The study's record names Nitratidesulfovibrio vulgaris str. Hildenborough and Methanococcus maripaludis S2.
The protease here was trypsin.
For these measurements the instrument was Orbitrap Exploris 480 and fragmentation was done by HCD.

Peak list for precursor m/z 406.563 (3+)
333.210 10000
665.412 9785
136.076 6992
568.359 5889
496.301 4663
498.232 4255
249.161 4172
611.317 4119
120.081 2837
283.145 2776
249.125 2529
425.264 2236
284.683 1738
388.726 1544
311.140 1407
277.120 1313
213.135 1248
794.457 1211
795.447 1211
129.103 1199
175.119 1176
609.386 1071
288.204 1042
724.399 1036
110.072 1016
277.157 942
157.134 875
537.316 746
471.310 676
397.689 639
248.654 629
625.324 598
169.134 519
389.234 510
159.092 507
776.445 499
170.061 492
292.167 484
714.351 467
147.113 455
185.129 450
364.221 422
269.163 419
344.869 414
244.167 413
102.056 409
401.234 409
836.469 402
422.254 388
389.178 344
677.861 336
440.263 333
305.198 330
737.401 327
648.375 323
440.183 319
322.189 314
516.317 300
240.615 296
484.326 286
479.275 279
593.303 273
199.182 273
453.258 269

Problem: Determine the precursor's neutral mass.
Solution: 1216.667 Da = 3 × (m/z − 1.00728).

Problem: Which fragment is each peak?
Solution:
y1 147.113
y2 244.167
y4 471.310
y5 568.359
y5^2 284.683
y6 665.412
y6^2 333.210
y7 794.457
b2 277.157
y1-H2O 129.103
y7-H2O 776.445
y7-H2O^2 388.726
a2 249.161
int FE-CO 249.125
int FE 277.120
int YF-CO 283.145
int YF 311.140
int PPAR 422.254
int YFE 440.183
E immonium 102.056
F immonium 120.081
Y immonium 136.076

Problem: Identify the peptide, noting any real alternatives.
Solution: LYFEPPARPK
Certainty: very strong, 99%
Another precursor seems to contribute: ERPDLLAHLR [z=3] - y1 175.119, y2 288.204, y3 425.264, y4 496.301, b4 498.232, y5 609.386, b5 611.317, b6 724.399